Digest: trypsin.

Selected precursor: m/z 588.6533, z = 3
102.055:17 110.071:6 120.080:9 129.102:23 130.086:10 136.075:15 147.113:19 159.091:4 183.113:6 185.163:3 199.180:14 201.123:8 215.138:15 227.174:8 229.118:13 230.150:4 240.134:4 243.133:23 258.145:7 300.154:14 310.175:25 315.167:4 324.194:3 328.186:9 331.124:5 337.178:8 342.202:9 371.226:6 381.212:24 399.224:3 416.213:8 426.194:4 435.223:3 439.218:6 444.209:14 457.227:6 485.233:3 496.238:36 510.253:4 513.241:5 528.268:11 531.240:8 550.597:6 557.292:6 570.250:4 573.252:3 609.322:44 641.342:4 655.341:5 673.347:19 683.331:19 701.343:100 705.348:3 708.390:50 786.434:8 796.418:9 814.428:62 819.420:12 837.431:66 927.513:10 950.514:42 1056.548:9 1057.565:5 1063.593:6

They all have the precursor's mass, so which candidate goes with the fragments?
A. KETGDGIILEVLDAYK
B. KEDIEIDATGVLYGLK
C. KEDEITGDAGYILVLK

A

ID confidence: 99%
Peaks accounted for:
- imm(E), 102.055
- y1-H2O, 129.102
- y1-NH3, 130.086
- imm(Y), 136.075
- y1, 147.113
- II-CO internal, 199.180
- EV-CO internal, 201.123
- LE-CO internal, 215.138
- II internal, 227.174
- EV internal, 229.118
- a2, 230.150
- b2-H2O, 240.134
- LE internal, 243.133
- b2, 258.145
- LDA internal, 300.154
- y2, 310.175
- LEV-H2O internal, 324.194
- VLD internal, 328.186
- TGDG internal, 331.124
- LEV internal, 342.202
- y3, 381.212
- DGII internal, 399.224
- b4, 416.213
- EVLD internal, 457.227
- y4, 496.238
- b5, 531.240
- b6-H2O, 570.250
- y5, 609.322
- a7, 673.347
- b7-H2O, 683.331
- b7, 701.343
- y6, 708.390
- a8, 786.434
- b8-H2O, 796.418
- b8, 814.428
- y7-H2O, 819.420
- y7, 837.431
- b9, 927.513
- y8, 950.514
- b10, 1056.548
- b10 M+1, 1057.565
- y9, 1063.593